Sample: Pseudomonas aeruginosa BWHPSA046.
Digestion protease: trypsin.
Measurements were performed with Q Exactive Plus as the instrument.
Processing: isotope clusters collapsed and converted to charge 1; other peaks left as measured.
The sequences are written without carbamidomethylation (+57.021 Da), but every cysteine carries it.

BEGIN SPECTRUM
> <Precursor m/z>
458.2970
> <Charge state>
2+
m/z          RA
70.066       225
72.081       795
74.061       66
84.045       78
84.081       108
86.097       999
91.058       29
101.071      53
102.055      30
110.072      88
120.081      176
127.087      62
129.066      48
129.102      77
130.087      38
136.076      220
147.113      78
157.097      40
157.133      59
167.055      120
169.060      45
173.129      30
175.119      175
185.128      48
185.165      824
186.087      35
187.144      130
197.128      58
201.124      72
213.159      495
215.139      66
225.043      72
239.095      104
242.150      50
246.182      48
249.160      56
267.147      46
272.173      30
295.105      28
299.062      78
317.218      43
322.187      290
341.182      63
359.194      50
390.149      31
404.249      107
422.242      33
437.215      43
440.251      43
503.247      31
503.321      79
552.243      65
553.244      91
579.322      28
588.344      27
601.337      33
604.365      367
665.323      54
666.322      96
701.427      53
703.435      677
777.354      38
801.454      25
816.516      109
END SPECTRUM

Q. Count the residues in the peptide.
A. Residues: 9.

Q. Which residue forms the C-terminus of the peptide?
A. It is lysine (K).

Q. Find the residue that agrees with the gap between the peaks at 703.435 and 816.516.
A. The observed gap, 113.081, agrees with the residue mass of leucine or isoleucine (L/I), 113.084.

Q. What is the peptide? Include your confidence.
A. VLVTVSAVK
Confidence in the match: 99%

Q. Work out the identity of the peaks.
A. y1+ (147.113) | y2+ (246.182) | y3+ (317.218) | y4+ (404.249) | y5+ (503.321) | y6+ (604.365) | y7+ (703.435) | y8+ (816.516) | b2+ (213.159) | y1-H2O+ (129.102) | y1-NH3+ (130.087) | a2+ (185.165) | int(VT-CO) (173.129) | int(VT) (201.124) | int(TVSA) (359.194) | imm. V (72.081) | imm. T (74.061) | imm. K-NH3 (84.081) | imm. L/I (86.097)

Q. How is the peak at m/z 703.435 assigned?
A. That peak, m/z 703.435, is y7+: the last 7 residues (VTVSAVK), charge 1+.

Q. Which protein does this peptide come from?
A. Large ribosomal subunit protein uL4 (rplD, Q9HWD6), residues 185 to 193.

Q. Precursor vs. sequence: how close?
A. From the calculated m/z, 458.2973, an error of -0.7 ppm follows.

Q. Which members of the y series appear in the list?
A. y1, y2, y3, y4, y5, y6, y7 and y8.